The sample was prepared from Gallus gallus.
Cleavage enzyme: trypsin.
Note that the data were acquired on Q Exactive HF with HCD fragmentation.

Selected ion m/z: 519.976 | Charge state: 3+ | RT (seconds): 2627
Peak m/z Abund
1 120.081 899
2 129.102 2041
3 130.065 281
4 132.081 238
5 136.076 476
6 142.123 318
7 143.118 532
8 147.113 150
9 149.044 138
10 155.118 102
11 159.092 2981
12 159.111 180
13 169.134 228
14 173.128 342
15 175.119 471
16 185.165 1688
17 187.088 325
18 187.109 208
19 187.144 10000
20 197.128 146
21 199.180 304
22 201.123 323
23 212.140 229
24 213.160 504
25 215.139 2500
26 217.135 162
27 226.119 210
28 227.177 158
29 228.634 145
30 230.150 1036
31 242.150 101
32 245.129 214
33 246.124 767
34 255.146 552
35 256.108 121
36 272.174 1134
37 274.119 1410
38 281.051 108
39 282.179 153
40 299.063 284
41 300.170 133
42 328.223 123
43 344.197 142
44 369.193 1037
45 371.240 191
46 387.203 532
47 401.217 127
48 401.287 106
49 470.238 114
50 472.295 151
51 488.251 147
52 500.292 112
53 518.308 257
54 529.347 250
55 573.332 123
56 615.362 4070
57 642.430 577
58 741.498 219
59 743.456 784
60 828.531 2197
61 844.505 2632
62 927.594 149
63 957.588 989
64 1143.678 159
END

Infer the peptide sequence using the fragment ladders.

Neutral mass 1556.906 Da (precursor m/z 519.976, 3+).

Series: y; read from: C-terminus; start: water plus a proton (19.018):
y1 175.119: +156.101 = R
y2 272.174: +97.055 = P
y3 371.240: +99.066 = V
y4 518.308: +147.068 = F
y5 615.362: +97.054 = P
y6 743.456: +128.094 = K
y7 844.505: +101.049 = T
y8 957.588: +113.083 = L/I
y9 1143.678: +186.090 = W
From the last y ion up to MH+: 414.24 = a gap of unknown composition

Beginning at a proton (1.007), read the b ions from the N-terminus:
b2 215.139: +214.132 = possibly L/I + T
b3 328.223: +113.084 = L/I

Joining the ladders at b 328.223 and y 1143.678: 87.02 = S

Sequence with mass gaps: [214.132 Da]LSWLTKPFVPR. Each L may be isoleucine.

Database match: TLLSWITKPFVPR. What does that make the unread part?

214.132: TL, 214.132 by calculation
The peptide's calculated mass is 1556.908 Da.

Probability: 99%
Ion assignments:
y1	175.119
y2	272.174
y3	371.240
y4	518.308
y5	615.362
y6	743.456
y7	844.505
y8	957.588
y9	1143.678
b2	215.139
b3	328.223
y2-NH3	255.146
b2-H2O	197.128
a2	187.144
int LS-CO	173.128
int LL-CO	199.180
int LS	201.123
int TK-H2O	212.140
int PF-CO	217.135
int LL	227.177
int TK	230.150
int PF	245.129
int SW-CO	246.124
int SW-H2O	256.108
int SW	274.119
int WI	300.170
int PFV	344.197
int LSW-H2O	369.193
int LSW	387.203
int WIT	401.217
int KPFV	472.295
int SWIT	488.251
F immonium	120.081
W immonium	159.092
Probable co-eluting peptide: LVSVLQLLR/2 at m/z 520.85, with b2 213.160, y3 401.287, y4 529.347, y5 642.430, y6 741.498, y7 828.531, y8 927.594